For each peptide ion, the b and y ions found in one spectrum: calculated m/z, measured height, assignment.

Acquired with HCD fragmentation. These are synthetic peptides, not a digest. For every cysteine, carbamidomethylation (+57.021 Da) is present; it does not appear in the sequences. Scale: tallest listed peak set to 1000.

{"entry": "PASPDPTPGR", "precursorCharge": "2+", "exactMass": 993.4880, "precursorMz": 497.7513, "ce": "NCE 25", "mz": [169.097, 175.119, 232.140, 256.129, 264.150, 321.664, 329.193, 353.182, 370.190, 413.706, 430.241, 449.225, 468.209, 527.294, 565.262, 642.321, 666.309, 739.373, 820.384, 826.405, 897.442], "height": [436, 9, 4, 791, 43, 23, 68, 8, 208, 515, 14, 7, 348, 1000, 1, 70, 18, 662, 1, 393, 137], "assignment": ["b2", "y1", "y2", "b3", "y5^2", "y6^2", "y3", "b4", "y7^2", "y8^2", "y4", "y9^2", "b5", "y5", "b6", "y6", "b7", "y7", "b9", "y8", "y9"]}

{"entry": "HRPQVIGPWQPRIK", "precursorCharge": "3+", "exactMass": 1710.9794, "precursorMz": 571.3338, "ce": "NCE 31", "mz": [147.113, 257.179, 260.143, 260.197, 294.167, 309.677, 366.219, 394.730, 414.248, 416.298, 443.256, 462.774, 491.285, 513.351, 519.279, 536.296, 547.827, 600.325, 618.347, 641.409, 709.917, 726.902, 731.431, 783.444, 787.968, 788.453, 827.489, 924.541, 981.563, 1071.585, 1094.647], "height": [212, 58, 229, 43, 227, 731, 435, 450, 37, 17, 144, 595, 598, 971, 229, 120, 119, 270, 809, 430, 117, 58, 510, 45, 79, 685, 328, 457, 1000, 77, 124], "assignment": ["y1", "y4^2", "b4^2", "y2", "b2", "b5^2", "b6^2", "b7^2", "y6^2", "y3", "b8^2", "y7^2", "y8^2", "y4", "b4", "b9^2", "y9^2", "b10^2", "b5", "y5", "y12^2", "b12^2", "b6", "b13^2", "y13^2", "b7", "y6", "y7", "y8", "b9", "y9"]}

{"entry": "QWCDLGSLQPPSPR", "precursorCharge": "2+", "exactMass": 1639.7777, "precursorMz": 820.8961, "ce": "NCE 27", "mz": [175.119, 272.172, 315.145, 359.204, 456.257, 475.176, 553.309, 590.203, 681.368, 703.287, 756.867, 760.308, 794.452, 847.340, 881.484, 938.505, 960.424, 1051.589, 1088.483, 1166.616, 1326.647], "height": [5, 78, 114, 22, 53, 57, 1000, 28, 159, 33, 5, 16, 95, 12, 137, 509, 22, 143, 43, 152, 260], "assignment": ["y1", "y2", "b2", "y3", "y4", "b3", "y5", "b4", "y6", "b5", "y13^2", "b6", "y7", "b7", "y8", "y9", "b8", "y10", "b9", "y11", "y12"]}

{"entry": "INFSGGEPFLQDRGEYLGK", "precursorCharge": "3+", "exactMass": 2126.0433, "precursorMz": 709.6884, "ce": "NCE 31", "mz": [147.113, 204.134, 228.134, 317.218, 375.203, 411.727, 462.235, 469.241, 480.282, 519.256, 533.270, 589.812, 609.324, 663.346, 705.320, 711.872, 776.394, 804.904, 822.447, 833.415, 876.931, 937.474, 949.441, 950.465, 990.976, 1007.487, 1065.532, 1178.616, 1325.685, 1422.738, 1665.823, 1752.855], "height": [106, 426, 1000, 160, 131, 15, 19, 10, 121, 7, 10, 36, 10, 33, 12, 943, 49, 132, 110, 571, 698, 76, 8, 449, 6, 128, 99, 77, 34, 221, 8, 8], "assignment": ["y1", "y2", "b2", "y3", "b3", "y7^2", "b4", "y8^2", "y4", "b5", "y9^2", "y10^2", "y5", "y11^2", "b7", "y12^2", "y13^2", "y14^2", "y7", "y15^2", "y16^2", "y8", "b9", "y17^2", "b18^2", "y18^2", "y9", "y10", "y11", "y12", "y15", "y16"]}

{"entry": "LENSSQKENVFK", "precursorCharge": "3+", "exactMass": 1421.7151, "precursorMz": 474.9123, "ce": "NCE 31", "mz": [147.113, 197.128, 243.134, 254.150, 294.181, 357.177, 382.719, 393.250, 444.209, 446.748, 490.264, 507.293, 533.780, 565.278, 590.801, 636.335, 655.323, 764.430, 892.489, 979.521, 1066.553], "height": [301, 55, 343, 10, 320, 26, 25, 37, 20, 18, 165, 89, 307, 27, 1000, 144, 857, 131, 53, 73, 43], "assignment": ["y1", "y3^2", "b2", "y4^2", "y2", "b3", "y6^2", "y3", "b4", "y7^2", "y8^2", "y4", "y9^2", "b10^2", "y10^2", "y5", "y11^2", "y6", "y7", "y8", "y9"]}

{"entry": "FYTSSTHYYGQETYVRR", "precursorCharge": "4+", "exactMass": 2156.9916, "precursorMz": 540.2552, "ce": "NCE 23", "mz": [175.119, 311.139, 347.703, 412.187, 445.554, 491.241, 504.765, 524.923, 553.934, 582.945, 586.296, 616.627, 667.828, 670.982, 736.357, 786.881, 830.397, 873.913, 924.437], "height": [6, 89, 11, 11, 4, 15, 13, 13, 30, 95, 32, 1000, 37, 175, 22, 8, 15, 12, 4], "assignment": ["y1", "b2", "y5^2", "b3", "y10^3", "y11^3", "y8^2", "y12^3", "y13^3", "y14^3", "y9^2", "y15^3", "y10^2", "y16^3", "y11^2", "y12^2", "y13^2", "y14^2", "y15^2"]}

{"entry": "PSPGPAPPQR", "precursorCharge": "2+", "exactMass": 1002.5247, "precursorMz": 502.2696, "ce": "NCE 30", "mz": [175.119, 185.092, 333.190, 339.166, 361.701, 410.227, 453.743, 497.283, 568.320, 665.373, 722.394, 819.447], "height": [47, 123, 242, 48, 34, 1000, 113, 189, 43, 104, 126, 206], "assignment": ["y1", "b2", "y6^2", "b4", "y7^2", "y8^2", "y9^2", "y4", "y5", "y6", "y7", "y8"]}

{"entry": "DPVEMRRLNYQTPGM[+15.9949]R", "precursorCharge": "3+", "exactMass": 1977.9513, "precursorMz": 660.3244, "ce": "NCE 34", "mz": [175.119, 213.087, 238.618, 312.155, 441.198, 442.724, 476.229, 499.266, 556.287, 626.317, 637.819, 701.848, 705.335, 752.372, 829.409], "height": [1000, 581, 66, 162, 68, 34, 165, 77, 82, 56, 46, 70, 53, 120, 190], "assignment": ["y1", "b2", "y4^2", "b3", "b4", "b7^2", "y4", "b8^2", "b9^2", "y10^2", "b10^2", "b11^2", "y6", "b12^2", "b14^2"]}

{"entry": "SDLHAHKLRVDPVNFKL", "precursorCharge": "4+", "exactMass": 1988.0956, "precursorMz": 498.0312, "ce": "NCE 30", "mz": [132.102, 203.066, 260.197, 331.156, 395.204, 407.265, 424.898, 453.209, 457.249, 466.266, 490.272, 512.972, 521.308, 528.286, 558.658, 577.309, 596.353, 600.859, 620.377, 634.695, 636.844, 664.906, 685.370, 717.429, 734.905, 791.926, 865.460], "height": [568, 138, 200, 62, 74, 67, 1000, 41, 172, 58, 51, 34, 228, 115, 154, 94, 309, 78, 77, 178, 268, 61, 297, 270, 169, 297, 80], "assignment": ["y1", "b2", "y2", "b6^2", "b7^2", "y3", "b11^3", "b4", "b12^3", "y8^2", "b13^3", "y13^3", "y4", "b14^3", "y14^3", "b15^3", "y15^3", "y10^2", "y5", "y16^3", "b11^2", "y11^2", "b12^2", "y6", "b13^2", "b14^2", "b15^2"]}

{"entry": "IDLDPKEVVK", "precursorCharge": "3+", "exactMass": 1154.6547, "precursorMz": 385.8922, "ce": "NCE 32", "mz": [147.113, 229.118, 246.181, 301.697, 342.202, 345.250, 350.224, 407.737, 464.279, 474.292, 521.793, 602.387, 699.440, 811.420, 814.467], "height": [364, 824, 162, 17, 48, 98, 1000, 36, 23, 271, 70, 358, 403, 6, 95], "assignment": ["y1", "b2", "y2", "y5^2", "b3", "y3", "y6^2", "y7^2", "y8^2", "y4", "y9^2", "y5", "y6", "b7", "y7"]}

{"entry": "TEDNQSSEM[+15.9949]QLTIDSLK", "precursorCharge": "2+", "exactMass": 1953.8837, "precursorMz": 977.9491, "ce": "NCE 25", "mz": [147.113, 231.098, 260.197, 346.124, 347.229, 460.167, 462.256, 575.340, 588.226, 675.258, 676.388, 748.369, 762.290, 789.472, 805.391, 862.904, 891.333, 917.530, 927.425, 1038.368, 1064.566, 1166.427, 1193.608, 1279.511, 1280.640, 1367.672, 1380.558, 1493.642, 1495.731, 1608.669, 1609.774, 1695.701, 1724.801, 1808.786], "height": [136, 155, 109, 112, 299, 196, 830, 385, 416, 187, 856, 124, 48, 301, 151, 204, 67, 257, 25, 40, 343, 96, 296, 174, 664, 1000, 78, 89, 142, 50, 30, 12, 62, 17], "assignment": ["y1", "b2", "y2", "b3", "y3", "b4", "y4", "y5", "b5", "b6", "y6", "y13^2", "b7", "y7", "y14^2", "y15^2", "b8", "y8", "y16^2", "b9", "y9", "b10", "y10", "b11", "y11", "y12", "b12", "b13", "y13", "b14", "y14", "b15", "y15", "b16"]}

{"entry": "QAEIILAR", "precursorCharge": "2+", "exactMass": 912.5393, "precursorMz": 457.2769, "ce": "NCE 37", "mz": [175.119, 200.103, 236.666, 246.156, 329.146, 359.240, 442.230, 472.324, 585.408, 714.451, 785.488], "height": [588, 93, 9, 254, 78, 670, 5, 1000, 519, 559, 177], "assignment": ["y1", "b2", "y4^2", "y2", "b3", "y3", "b4", "y4", "y5", "y6", "y7"]}

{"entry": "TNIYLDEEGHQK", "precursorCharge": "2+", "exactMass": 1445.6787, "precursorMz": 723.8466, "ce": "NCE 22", "mz": [147.113, 216.098, 275.171, 329.182, 412.230, 469.252, 478.228, 492.245, 559.759, 598.294, 605.329, 616.301, 673.323, 720.356, 727.337, 842.364, 849.399, 955.448, 978.441, 1118.511, 1172.522, 1231.595, 1300.580], "height": [44, 810, 96, 583, 46, 115, 19, 229, 117, 111, 121, 509, 116, 66, 166, 590, 30, 653, 38, 1000, 117, 238, 53], "assignment": ["y1", "b2", "y2", "b3", "y3", "y4", "y8^2", "b4", "y9^2", "y5", "b5", "y10^2", "y11^2", "b6", "y6", "y7", "b7", "y8", "b8", "y9", "b10", "y10", "b11"]}

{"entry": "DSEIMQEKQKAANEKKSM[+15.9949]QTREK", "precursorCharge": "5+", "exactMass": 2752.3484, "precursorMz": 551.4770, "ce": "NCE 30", "mz": [147.113, 203.066, 332.109, 512.266, 641.014, 649.326, 684.029, 726.715, 733.375, 770.395], "height": [533, 878, 373, 231, 230, 212, 359, 251, 256, 1000], "assignment": ["y1", "b2", "b3", "y8^2", "y16^3", "b17^3", "y17^3", "y18^3", "y12^2", "y19^3"]}